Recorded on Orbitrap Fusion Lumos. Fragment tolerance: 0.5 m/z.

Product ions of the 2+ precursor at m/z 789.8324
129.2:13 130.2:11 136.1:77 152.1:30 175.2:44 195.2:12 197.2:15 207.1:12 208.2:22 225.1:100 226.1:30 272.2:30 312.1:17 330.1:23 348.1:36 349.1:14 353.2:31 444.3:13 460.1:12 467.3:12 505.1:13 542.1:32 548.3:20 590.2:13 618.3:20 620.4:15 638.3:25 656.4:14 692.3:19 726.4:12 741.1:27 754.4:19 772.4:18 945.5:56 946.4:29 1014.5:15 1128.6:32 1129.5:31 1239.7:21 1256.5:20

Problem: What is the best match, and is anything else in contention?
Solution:
1. SHQNS[+79.9663]PTELNTDR (confidence 0.99)

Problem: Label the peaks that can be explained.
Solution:
y1	175.2
a2	197.2
b2-H2O	207.1
b2	225.1
y2-H2O	272.2
b3	353.2
b4	467.3
y4	505.1
y5	618.3
prec-H3PO4(2+)	741.1
y8	945.5
y8+i	946.4
y9-H3PO4	1014.5
y10-H3PO4	1128.6
y11-H3PO4	1256.5

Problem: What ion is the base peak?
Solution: m/z 225.1 is assigned as b2, that is, the first 2 residues (SH), charge 1+.

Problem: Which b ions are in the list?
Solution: b2, b3 and b4.

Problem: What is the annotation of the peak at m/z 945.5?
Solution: For m/z 945.5, the assignment is y8: the last 8 residues (PTELNTDR), charge 1+.

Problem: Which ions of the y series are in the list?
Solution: y1, y4, y5 and y8.